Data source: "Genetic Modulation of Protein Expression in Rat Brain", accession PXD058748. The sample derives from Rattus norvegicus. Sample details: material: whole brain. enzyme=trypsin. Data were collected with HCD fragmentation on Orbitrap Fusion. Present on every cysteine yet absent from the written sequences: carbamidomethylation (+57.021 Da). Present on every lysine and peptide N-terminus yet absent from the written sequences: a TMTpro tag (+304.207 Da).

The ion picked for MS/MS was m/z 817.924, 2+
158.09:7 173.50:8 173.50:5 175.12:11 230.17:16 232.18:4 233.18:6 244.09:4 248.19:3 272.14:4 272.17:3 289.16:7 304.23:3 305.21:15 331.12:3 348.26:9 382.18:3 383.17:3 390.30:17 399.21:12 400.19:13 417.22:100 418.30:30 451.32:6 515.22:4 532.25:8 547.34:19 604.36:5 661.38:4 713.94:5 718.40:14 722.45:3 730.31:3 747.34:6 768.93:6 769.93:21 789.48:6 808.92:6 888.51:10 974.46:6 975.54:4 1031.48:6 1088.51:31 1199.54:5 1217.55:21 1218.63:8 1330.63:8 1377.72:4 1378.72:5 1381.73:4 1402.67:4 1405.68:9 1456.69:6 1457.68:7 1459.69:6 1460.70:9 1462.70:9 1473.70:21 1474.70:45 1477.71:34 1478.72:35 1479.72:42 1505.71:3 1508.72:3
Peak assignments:
417.22 y4+
1088.51 y12+
418.30 b1+
1217.55 y13+
547.34 b2+
390.30 a1+
305.21 tag ion
718.40 b5+
400.19 y4-NH3+
399.21 y4-H2O+
175.12 y1+
888.51 b7+
1218.63 b10+
532.25 y5+
289.16 y3+
158.09 y1-NH3+
1031.48 y11+
808.92 parent-H2O++
747.34 y7+
974.46 y10+
604.36 b3+
1199.54 y13-H2O+
515.22 y5-NH3+
272.14 y3-NH3+
975.54 b8+
244.09 int(QD)
661.38 b4+
331.12 int(SQD)
730.31 y7-NH3+
Possible sequences:
  LEGGGVASQDQGGR (0.99)
Chemical formula: C60[13C]7H112N20[15N]2O25; Calculated mass: 1633.8345 Da; Intensity explained: 51%; Bonds covered: 11 of 13; Protein match: Scaffold attachment factor B2 (Safb2, A0A8I6AJV7); Precursor neutral mass: 1633.833 Da; Residues whose order the peaks leave open: V6-A7